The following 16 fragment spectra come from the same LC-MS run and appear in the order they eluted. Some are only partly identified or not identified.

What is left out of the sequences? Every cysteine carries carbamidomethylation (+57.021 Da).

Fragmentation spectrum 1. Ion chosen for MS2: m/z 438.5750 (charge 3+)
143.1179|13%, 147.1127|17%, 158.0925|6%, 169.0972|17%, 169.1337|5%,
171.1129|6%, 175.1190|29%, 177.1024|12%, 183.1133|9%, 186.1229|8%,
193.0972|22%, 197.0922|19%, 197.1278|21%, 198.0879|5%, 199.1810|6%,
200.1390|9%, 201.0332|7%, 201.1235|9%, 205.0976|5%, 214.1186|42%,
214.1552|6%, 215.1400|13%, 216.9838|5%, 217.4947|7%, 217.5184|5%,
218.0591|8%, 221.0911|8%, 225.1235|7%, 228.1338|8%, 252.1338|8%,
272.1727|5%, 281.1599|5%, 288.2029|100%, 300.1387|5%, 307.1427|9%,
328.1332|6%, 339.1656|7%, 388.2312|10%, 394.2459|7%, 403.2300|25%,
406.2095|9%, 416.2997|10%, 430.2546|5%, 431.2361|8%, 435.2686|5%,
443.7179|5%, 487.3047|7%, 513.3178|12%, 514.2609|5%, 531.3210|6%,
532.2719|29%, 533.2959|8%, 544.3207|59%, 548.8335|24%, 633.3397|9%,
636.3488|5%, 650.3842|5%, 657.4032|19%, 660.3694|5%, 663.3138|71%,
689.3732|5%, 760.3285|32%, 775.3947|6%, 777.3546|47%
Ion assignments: 175.1190 is y1 +R, 272.1727 is y2 +P, 435.2686 is y7 2+, 513.3178 is y9 2+ +GV, 548.8335 is y10 2+ +A, 218.0591 is b2 +GC, 158.0925 is y1-NH3
Proposed sequence: GCAGVITLNRPR, very likely
Precursor error: -0.2 ppm; Matched intensity: 10%; Observed mass: 1312.703 Da
Probable second peptide in the scan: VNMEDLR, 2+, precursor 438.72. Ions: 214.1186 is b2, 288.2029 is y2, 403.2300 is y3, 532.2719 is y4, 663.3138 is y5, 777.3546 is y6

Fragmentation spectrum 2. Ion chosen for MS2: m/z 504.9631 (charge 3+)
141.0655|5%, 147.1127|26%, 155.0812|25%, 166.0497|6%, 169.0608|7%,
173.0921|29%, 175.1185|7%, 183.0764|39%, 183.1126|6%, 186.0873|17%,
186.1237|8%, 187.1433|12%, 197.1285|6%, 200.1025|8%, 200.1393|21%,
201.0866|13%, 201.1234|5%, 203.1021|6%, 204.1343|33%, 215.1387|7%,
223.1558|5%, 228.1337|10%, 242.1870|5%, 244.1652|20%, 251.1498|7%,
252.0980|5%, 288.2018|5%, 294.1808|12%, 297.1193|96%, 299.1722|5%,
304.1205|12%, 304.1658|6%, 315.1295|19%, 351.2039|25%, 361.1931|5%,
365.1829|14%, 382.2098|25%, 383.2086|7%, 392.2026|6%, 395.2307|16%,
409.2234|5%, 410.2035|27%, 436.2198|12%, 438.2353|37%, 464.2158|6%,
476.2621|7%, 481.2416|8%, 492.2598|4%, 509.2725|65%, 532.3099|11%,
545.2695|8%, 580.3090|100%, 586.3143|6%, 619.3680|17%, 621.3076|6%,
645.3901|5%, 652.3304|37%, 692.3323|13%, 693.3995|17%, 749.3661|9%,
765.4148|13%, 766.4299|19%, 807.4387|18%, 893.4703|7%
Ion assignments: 147.1127 is y1 +K, 532.3099 is y5, 645.3901 is y6 +L, 186.0873 is b2 +GQ, 169.0608 is b2-NH3
Proposed sequence: GQVAKLEAALGEAKK, very likely
Precursor error: +0.2 ppm; Matched intensity: 6%; Observed mass: 1511.867 Da

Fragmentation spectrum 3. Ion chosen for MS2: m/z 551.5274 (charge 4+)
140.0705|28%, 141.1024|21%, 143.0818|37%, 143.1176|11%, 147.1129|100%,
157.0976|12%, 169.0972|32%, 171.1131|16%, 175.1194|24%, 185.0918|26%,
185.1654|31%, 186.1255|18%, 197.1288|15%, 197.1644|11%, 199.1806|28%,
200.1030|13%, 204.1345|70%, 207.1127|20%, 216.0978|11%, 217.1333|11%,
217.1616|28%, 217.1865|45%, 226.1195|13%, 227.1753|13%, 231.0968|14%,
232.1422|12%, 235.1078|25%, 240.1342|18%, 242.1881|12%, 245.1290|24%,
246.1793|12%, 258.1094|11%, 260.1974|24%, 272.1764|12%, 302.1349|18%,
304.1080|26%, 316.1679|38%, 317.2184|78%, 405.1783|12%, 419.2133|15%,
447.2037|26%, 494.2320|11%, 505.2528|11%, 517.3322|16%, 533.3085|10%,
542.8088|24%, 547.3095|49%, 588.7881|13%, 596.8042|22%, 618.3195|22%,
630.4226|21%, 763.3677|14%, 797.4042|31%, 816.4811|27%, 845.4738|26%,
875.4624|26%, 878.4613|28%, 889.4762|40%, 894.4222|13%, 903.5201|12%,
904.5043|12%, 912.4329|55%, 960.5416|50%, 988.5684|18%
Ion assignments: 147.1129 is y1 +K, 246.1793 is y2 +V, 317.2184 is y3 +A, 547.3095 is y5 +TE, 797.4042 is y7 +SY, 912.4329 is y8 +D, 242.1881 is b2 +KL, 596.8042 is b10 2+, 894.4222 is y8-H2O, 302.1349 is internal VDS
Proposed sequence: KLLEAHEEQNVDSYTEAVK, very likely
Precursor error: +0.0 ppm; Matched intensity: 25%; Observed mass: 2202.080 Da
Probable second peptide in the scan: AAGSGELGVTIK, 2+, precursor 551.81. Ions: 143.0818 is b2, 200.1030 is b3, 260.1974 is y2, 517.3322 is y5, 630.4226 is y6, 816.4811 is y8, 903.5201 is y9, 960.5416 is y10

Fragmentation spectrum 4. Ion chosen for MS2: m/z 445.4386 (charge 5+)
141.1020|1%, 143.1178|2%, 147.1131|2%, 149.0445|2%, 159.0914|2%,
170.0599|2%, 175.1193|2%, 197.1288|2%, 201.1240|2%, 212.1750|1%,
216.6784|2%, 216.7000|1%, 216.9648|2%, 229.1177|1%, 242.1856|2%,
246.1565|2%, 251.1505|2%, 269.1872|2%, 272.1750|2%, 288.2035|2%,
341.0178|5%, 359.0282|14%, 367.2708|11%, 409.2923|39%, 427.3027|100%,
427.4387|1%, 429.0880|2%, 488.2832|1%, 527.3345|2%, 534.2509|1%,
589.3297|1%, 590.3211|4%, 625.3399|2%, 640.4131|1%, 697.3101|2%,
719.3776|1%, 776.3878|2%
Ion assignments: 175.1193 is y1 +R, 246.1565 is y2 +A, 488.2832 is y4 +EL, 625.3399 is y5 +H, 251.1505 is b2 +LH
Proposed sequence: LHLGSTPHNLTEANIHELAR, very likely
Precursor error: +0.5 ppm; Matched intensity: 4%; Observed mass: 2222.157 Da

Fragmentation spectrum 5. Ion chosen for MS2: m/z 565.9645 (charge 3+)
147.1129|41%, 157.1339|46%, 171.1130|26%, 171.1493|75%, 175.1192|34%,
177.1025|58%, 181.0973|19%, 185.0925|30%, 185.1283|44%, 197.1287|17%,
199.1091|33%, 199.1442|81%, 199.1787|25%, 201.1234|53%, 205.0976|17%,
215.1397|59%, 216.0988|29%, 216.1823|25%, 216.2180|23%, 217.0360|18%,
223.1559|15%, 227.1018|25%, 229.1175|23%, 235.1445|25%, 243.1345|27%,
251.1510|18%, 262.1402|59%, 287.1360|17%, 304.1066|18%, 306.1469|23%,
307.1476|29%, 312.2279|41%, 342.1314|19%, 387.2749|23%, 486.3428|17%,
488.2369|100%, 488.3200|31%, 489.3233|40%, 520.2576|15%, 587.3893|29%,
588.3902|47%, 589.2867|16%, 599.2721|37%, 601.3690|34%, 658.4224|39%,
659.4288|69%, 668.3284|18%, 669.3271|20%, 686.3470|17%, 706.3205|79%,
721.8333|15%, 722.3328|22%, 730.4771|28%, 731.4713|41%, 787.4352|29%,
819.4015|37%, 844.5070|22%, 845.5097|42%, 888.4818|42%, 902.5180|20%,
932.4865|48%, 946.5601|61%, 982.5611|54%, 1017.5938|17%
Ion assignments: 147.1129 is y1 +K, 982.5611 is y9, 229.1175 is b2 +VE, 201.1234 is a2
Proposed sequence: VEGDLEAPEVDIKGPK, toss-up
Observed mass: 1694.872 Da
Probable second peptide in the scan: ELTGEDVLVR, 2+, precursor 565.81. Ions: 175.1192 is y1, 243.1345 is b2, 486.3428 is y4, 601.3690 is y5, 787.4352 is y7, 888.4818 is y8

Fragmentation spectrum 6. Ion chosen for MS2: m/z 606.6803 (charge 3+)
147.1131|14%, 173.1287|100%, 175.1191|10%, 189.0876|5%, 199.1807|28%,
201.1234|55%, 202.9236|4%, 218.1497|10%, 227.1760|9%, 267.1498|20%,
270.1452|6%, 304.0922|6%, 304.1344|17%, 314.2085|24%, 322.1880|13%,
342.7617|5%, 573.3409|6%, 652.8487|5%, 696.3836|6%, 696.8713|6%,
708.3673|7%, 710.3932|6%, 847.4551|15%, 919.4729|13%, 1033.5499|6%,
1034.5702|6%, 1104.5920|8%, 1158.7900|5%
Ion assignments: 147.1131 is y1 +K, 218.1497 is y2 +A, 573.3409 is y6, 710.3932 is y7 +H, 847.4551 is y8 +H, 1033.5499 is y10 +SV, 1104.5920 is y11 +A, 652.8487 is y13 2+ +TV, 696.3836 is y14 2+ +S, 201.1234 is b2 +SI, 314.2085 is b3 +L, 173.1287 is a2, 189.0876 is internal ST, 199.1807 is internal IL-CO, 227.1760 is internal IL
Proposed sequence: SILISTVASVHHANGLAK, near certain
Precursor error: +1.7 ppm; Matched intensity: 72%; Observed mass: 1817.019 Da

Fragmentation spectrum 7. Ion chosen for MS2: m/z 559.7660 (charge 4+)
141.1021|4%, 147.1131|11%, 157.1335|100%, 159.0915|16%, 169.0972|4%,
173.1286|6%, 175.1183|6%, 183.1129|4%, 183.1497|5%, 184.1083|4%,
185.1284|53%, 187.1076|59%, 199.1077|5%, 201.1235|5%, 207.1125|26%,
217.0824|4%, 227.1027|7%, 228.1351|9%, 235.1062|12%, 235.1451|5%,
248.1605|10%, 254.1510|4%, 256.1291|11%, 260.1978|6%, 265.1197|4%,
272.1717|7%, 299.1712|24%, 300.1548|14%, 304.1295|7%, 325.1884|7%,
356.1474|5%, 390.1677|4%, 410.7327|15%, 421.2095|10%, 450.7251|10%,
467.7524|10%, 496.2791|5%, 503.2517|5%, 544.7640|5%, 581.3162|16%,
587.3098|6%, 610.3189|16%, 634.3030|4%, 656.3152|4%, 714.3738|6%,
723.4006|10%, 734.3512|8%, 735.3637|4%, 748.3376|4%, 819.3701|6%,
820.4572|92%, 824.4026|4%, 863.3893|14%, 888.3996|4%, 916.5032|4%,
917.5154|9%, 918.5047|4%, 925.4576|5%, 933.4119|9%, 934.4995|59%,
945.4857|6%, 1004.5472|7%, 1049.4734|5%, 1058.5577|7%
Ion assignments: 175.1183 is y1 +R, 581.3162 is y5, 824.4026 is y7 +DQ, 925.4576 is y8 +T, 544.7640 is y9 2+ +Y, 187.1076 is b2 +VS, 734.3512 is b6, 863.3893 is b7 +E, 1049.4734 is b8 +W, 656.3152 is b10 2+ +VY, 169.0972 is b2-H2O, 819.3701 is b13-H2O 2+, 159.0915 is imm(W)
Proposed sequence: VSREDFEWVYTDQPHATR, near certain
Precursor error: +0.2 ppm; Matched intensity: 18%; Observed mass: 2235.035 Da

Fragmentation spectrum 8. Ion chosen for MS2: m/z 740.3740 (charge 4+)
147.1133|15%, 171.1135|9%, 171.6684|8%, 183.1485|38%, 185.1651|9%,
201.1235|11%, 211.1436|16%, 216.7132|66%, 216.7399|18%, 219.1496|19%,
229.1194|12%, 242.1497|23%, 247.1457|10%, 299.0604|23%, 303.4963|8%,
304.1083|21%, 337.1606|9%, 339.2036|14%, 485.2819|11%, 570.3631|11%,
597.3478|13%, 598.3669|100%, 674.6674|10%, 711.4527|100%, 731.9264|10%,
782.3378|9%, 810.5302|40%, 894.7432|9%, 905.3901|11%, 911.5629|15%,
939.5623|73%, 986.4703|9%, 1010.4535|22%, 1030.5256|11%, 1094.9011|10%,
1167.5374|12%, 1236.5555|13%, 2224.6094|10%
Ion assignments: 147.1133 is y1 +K, 597.3478 is y4 +FFR, 1236.5555 is y10, 905.3901 is y16 2+, 1010.4535 is y18 2+ +PI, 485.2819 is b5, 598.3669 is b6 +I, 711.4527 is b7 +I, 810.5302 is b8 +V, 939.5623 is b9 +E, 911.5629 is a9, 171.1135 is internal VA, 183.1485 is internal PI-CO, 201.1235 is internal TV, 211.1436 is internal PI, 229.1194 is internal VE, 242.1497 is internal IQ, 339.2036 is internal PIQ
Proposed sequence: RTVAGIIVEPIQSEGGDNHASDDFFRK, very likely
Precursor error: +1.3 ppm; Matched intensity: 65%; Observed mass: 2957.467 Da

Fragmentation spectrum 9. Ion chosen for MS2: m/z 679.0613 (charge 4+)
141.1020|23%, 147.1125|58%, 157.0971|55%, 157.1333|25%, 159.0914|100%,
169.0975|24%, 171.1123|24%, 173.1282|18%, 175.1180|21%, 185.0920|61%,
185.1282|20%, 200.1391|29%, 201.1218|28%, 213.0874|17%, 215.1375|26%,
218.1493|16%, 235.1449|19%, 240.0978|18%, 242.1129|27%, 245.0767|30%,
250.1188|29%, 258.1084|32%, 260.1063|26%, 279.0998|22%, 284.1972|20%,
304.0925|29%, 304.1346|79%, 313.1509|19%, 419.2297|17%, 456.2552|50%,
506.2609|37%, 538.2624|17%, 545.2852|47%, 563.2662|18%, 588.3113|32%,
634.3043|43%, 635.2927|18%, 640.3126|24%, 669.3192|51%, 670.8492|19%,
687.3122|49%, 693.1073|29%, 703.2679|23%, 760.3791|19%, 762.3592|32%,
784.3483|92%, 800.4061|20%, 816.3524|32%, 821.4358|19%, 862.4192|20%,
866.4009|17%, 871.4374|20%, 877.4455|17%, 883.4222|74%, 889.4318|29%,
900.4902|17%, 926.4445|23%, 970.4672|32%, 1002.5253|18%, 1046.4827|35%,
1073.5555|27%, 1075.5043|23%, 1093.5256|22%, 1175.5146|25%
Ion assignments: 147.1125 is y1 +K, 218.1493 is y2 +A, 419.2297 is y4 +NS, 506.2609 is y5 +S, 669.3192 is y6 +Y, 784.3483 is y7 +D, 883.4222 is y8 +V, 1046.4827 is y9 +Y, 1175.5146 is y10 +E, 1093.5256 is b11, 640.3126 is b12 2+ +W, 200.1391 is y2-H2O, 201.1218 is y2-NH3, 866.4009 is y8-NH3, 1075.5043 is b11-H2O, 538.2624 is b11-H2O 2+, 159.0914 is imm(W)
Proposed sequence: HGKPTDSTPATWMQEYVDYSNSAK, very likely
Precursor error: +1.3 ppm; Matched intensity: 34%; Observed mass: 2712.216 Da

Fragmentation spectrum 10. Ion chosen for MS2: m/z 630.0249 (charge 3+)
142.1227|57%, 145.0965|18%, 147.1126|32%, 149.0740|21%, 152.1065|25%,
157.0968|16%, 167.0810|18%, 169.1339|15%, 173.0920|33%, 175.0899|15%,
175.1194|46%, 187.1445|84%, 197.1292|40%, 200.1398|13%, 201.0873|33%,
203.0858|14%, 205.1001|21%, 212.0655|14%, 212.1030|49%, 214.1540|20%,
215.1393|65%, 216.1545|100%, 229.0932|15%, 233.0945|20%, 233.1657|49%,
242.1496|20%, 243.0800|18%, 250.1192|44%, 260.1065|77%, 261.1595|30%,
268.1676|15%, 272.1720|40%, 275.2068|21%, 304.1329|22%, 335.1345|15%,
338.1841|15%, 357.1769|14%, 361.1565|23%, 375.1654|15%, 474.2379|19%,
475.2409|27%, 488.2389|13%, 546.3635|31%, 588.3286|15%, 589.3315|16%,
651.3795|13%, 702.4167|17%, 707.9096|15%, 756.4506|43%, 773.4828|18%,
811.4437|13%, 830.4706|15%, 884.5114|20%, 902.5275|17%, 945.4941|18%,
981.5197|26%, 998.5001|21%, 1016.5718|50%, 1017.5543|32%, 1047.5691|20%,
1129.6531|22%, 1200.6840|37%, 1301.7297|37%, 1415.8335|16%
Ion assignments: 147.1126 is y1 +K, 275.2068 is y2 +K, 546.3635 is y5 +GTI, 773.4828 is y7 +NL, 902.5275 is y8 +E, 1016.5718 is y9 +N, 1129.6531 is y10 +L, 1200.6840 is y11 +A, 1301.7297 is y12 +T, 651.3795 is y12 2+, 707.9096 is y13 2+ +I, 215.1393 is b2 +LT, 474.2379 is b4 +MQ, 756.4506 is y7-NH3, 884.5114 is y8-H2O, 197.1292 is b2-H2O, 187.1445 is a2, 357.1769 is internal LNE
Proposed sequence: LTMQITALNENLGTIKK, near certain
Precursor error: +1.6 ppm; Matched intensity: 33%; Observed mass: 1887.053 Da

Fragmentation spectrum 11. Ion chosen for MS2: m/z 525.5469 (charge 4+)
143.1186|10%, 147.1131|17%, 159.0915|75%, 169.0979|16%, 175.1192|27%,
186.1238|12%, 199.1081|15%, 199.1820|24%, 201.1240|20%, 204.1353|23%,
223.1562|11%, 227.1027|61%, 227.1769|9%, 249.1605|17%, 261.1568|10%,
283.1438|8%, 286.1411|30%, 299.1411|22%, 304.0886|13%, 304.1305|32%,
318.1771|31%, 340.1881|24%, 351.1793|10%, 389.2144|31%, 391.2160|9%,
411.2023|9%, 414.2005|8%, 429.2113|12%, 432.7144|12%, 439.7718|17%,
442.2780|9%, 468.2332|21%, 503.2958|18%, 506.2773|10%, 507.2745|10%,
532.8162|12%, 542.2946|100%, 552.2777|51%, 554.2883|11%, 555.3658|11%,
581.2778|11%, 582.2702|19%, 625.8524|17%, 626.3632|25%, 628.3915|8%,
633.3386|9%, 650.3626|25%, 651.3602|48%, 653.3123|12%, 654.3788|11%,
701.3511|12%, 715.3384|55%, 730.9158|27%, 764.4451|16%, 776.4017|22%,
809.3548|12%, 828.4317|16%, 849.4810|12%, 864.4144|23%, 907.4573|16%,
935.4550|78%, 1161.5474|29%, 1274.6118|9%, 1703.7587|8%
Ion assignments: 175.1192 is y1 +R, 628.3915 is y5, 439.7718 is y7 2+ +HI, 532.8162 is y8 2+ +W, 625.8524 is y9 2+ +W, 730.9158 is y11 2+ +PL, 429.2113 is b4, 542.2946 is b5 +L, 849.4810 is b8 +PPL, 411.2023 is b4-H2O, 286.1411 is internal GDL, 414.2005 is internal QGDL, 159.0915 is imm(W)
Proposed sequence: KQGDLPPLWWHIVTRPR, near certain
Precursor error: -0.2 ppm; Matched intensity: 26%; Observed mass: 2098.158 Da

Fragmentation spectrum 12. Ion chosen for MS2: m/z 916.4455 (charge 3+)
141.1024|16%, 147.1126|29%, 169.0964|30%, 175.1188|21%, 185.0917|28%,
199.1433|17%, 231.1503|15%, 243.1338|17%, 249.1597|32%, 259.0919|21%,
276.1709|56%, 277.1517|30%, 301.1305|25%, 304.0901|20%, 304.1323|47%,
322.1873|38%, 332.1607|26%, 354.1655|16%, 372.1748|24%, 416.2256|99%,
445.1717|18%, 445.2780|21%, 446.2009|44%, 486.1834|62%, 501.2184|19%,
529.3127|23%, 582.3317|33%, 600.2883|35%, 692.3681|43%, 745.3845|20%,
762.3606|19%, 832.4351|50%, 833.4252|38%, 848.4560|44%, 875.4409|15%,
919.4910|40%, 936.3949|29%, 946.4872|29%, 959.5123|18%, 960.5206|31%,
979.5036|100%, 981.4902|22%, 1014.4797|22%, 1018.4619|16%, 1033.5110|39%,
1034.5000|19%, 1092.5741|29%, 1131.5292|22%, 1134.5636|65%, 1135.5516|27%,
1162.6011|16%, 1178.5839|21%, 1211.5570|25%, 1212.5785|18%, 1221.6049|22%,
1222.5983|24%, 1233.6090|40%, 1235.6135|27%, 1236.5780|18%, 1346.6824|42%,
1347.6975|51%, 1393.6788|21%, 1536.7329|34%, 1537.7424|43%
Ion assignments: 147.1126 is y1 +K, 445.2780 is y4 +QGL, 582.3317 is y5 +H, 745.3845 is y6 +Y, 832.4351 is y7 +S, 979.5036 is y8 +F, 1092.5741 is y9 +I, 1221.6049 is y10 +E, 1536.7329 is y13 +PSM, 1236.5780 is y21 2+, 276.1709 is b2 +FK, 981.4902 is b8, 1211.5570 is b10 +TE, 332.1607 is internal PAY, 445.1717 is internal EPSM, 446.2009 is internal PAYN, 1222.5983 is y10 isotope, 1537.7424 is y13 isotope
Proposed sequence: FKPAYNPYTEPSMEIFSYHQGLK, near certain
Precursor error: +1.7 ppm; Matched intensity: 31%; Observed mass: 2746.315 Da
Probable second peptide in the scan: ELEEVVTSALQQETEK, 2+, precursor 916.96. Ions: 243.1338 is b2, 372.1748 is b3, 501.2184 is b4, 600.2883 is b5, 762.3606 is y6, 875.4409 is y7, 946.4872 is y8, 1033.5110 is y9, 1134.5636 is y10

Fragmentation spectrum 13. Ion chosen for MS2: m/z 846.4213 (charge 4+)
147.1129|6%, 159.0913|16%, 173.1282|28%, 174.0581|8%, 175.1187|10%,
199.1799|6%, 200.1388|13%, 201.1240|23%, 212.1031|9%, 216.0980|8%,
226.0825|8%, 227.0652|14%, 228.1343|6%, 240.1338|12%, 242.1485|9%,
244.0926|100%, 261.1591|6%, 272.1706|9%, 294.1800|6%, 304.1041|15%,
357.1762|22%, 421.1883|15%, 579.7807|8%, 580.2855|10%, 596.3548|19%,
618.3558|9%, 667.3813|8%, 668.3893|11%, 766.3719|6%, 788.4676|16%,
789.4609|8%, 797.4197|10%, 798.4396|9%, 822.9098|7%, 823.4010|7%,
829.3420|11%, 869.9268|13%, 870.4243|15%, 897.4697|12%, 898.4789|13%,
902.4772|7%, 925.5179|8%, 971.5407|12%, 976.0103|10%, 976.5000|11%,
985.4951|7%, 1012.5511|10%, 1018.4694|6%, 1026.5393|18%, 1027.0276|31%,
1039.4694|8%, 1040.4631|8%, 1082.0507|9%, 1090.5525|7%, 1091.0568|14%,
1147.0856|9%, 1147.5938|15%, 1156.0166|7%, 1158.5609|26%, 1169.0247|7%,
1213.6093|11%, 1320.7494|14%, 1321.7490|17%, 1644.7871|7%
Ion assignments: 175.1187 is y1 +R, 618.3558 is y5, 788.4676 is y7 +GL, 925.5179 is y8 +H, 1012.5511 is y9 +S, 1213.6093 is y12 +GSG, 869.9268 is y16 2+, 580.2855 is y16 3+, 174.0581 is b1 +[+42.0106]-M, 216.0980 is b3 2+ +EK, 766.3719 is b12 2+, 1644.7871 is b13 +L, 822.9098 is b13 2+, 159.0913 is imm(W), 870.4243 is y16 2+ isotope
Proposed sequence: [+42.0106]-MEKEEETTRELLLPNWQGSGSHGLTITQR, very likely
Precursor error: -1.8 ppm; Matched intensity: 19%; Observed mass: 3381.656 Da

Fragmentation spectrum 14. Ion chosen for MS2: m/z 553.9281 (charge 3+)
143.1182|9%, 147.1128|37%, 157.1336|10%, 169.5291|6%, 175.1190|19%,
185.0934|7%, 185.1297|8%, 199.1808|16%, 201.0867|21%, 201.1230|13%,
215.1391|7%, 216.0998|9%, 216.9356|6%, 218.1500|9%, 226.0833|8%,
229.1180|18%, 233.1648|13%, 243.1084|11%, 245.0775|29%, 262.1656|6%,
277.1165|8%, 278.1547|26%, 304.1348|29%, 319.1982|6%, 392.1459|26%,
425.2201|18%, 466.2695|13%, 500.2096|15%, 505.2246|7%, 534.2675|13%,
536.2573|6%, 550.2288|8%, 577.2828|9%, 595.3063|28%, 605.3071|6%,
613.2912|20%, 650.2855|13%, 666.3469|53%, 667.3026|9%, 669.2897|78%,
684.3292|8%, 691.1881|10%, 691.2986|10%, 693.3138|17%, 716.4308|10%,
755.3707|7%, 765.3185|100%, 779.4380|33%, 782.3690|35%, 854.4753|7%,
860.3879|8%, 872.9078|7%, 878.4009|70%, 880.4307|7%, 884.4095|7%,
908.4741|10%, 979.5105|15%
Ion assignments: 147.1128 is y1 +K, 278.1547 is y2 +M, 425.2201 is y3 +F, 669.2897 is y5 +DE, 782.3690 is y6 +I, 216.0998 is b2 +SQ, 650.2855 is b5 +RYD, 765.3185 is b6 +D, 878.4009 is b7 +L, 536.2573 is y4-H2O, 860.3879 is b7-H2O, 392.1459 is internal DEF, 550.2288 is internal RYDD
Proposed sequence: SQRYDDLIDEFMK, near certain
Precursor error: +0.9 ppm; Matched intensity: 43%; Observed mass: 1658.762 Da

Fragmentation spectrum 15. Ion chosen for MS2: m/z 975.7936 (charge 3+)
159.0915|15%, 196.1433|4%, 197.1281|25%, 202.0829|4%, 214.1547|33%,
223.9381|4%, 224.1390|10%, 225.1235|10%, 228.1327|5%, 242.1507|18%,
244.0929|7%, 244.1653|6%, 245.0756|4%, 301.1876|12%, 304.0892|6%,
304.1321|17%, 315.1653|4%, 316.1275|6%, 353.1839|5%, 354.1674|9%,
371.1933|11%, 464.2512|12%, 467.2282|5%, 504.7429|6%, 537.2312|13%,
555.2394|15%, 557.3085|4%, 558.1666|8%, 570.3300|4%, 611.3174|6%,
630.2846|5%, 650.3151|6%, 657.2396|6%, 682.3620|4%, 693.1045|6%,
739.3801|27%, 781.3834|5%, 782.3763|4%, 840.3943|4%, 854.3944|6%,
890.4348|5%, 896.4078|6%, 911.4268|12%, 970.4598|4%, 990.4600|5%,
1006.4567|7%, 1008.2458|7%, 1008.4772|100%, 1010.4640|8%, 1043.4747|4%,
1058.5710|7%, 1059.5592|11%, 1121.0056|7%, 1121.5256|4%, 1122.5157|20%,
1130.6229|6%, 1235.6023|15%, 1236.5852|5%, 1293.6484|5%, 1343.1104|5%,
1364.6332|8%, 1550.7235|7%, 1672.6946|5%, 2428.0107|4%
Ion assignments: 244.1653 is y2 +PK, 301.1876 is y3 +G, 464.2512 is y4 +Y, 611.3174 is y5 +F, 682.3620 is y6 +A, 739.3801 is y7 +G, 854.3944 is y8 +D, 911.4268 is y9 +G, 1008.4772 is y10 +P, 504.7429 is y10 2+, 1122.5157 is y11 +N, 1235.6023 is y12 +L, 1364.6332 is y13 +E, 1550.7235 is y14 +W, 1121.0056 is y20 2+, 242.1507 is b2 +QL, 371.1933 is b3 +E, 990.4600 is y10-H2O, 224.1390 is b2-H2O, 225.1235 is b2-NH3, 353.1839 is b3-H2O, 354.1674 is b3-NH3, 467.2282 is b4-H2O, 555.2394 is b5-NH3, 781.3834 is b7-H2O, 782.3763 is b7-NH3, 896.4078 is b8-H2O, 1043.4747 is b9-H2O, 214.1547 is a2, 202.0829 is internal NS, 228.1327 is internal LN, 244.0929 is internal EN, 315.1653 is internal NSL, 316.1275 is internal WE, 557.3085 is internal KWEL, 159.0915 is imm(W)
Proposed sequence: QLENSLNDFGEKWELNPGDGAFYGPK, near certain
Precursor error: -0.9 ppm; Matched intensity: 69%; Observed mass: 2924.359 Da

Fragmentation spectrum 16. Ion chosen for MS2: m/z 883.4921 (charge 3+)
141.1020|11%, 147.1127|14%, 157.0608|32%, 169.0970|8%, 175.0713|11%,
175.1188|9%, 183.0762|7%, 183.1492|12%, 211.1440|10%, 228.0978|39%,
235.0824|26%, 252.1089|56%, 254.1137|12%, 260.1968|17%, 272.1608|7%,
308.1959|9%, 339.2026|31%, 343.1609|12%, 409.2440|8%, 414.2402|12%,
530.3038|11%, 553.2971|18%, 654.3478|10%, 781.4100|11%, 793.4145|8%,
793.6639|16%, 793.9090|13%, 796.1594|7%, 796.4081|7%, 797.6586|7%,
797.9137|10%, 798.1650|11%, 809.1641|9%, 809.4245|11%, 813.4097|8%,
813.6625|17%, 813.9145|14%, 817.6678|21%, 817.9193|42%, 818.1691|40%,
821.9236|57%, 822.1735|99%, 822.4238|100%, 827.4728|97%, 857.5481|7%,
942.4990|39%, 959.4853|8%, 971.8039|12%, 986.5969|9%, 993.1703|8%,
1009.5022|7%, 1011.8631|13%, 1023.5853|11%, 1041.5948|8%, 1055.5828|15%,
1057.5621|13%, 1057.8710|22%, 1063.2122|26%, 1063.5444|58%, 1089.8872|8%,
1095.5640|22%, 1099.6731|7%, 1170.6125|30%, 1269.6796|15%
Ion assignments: 175.1188 is y1 +R, 530.3038 is y4 +QQV, 414.2402 is y7 2+ +PSI, 942.4990 is y8 +D, 1055.5828 is y9 +I, 1170.6125 is y10 +D, 1269.6796 is y11 +V, 272.1608 is b3 +AVT, 1041.5948 is b10, 1023.5853 is b10-H2O
Proposed sequence: AVTINQSLLTPLQVDIDPSIQQVR, very likely
Precursor error: -0.0 ppm; Matched intensity: 12%; Observed mass: 2647.454 Da

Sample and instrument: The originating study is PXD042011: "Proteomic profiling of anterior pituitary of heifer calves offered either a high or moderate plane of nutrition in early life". Source species: Bos taurus. The sample: material: anterior pituitary; time: 21 weeks of age. Peptides were generated by digestion with trypsin. Instrument: Q Exactive HF; fragmentation: HCD.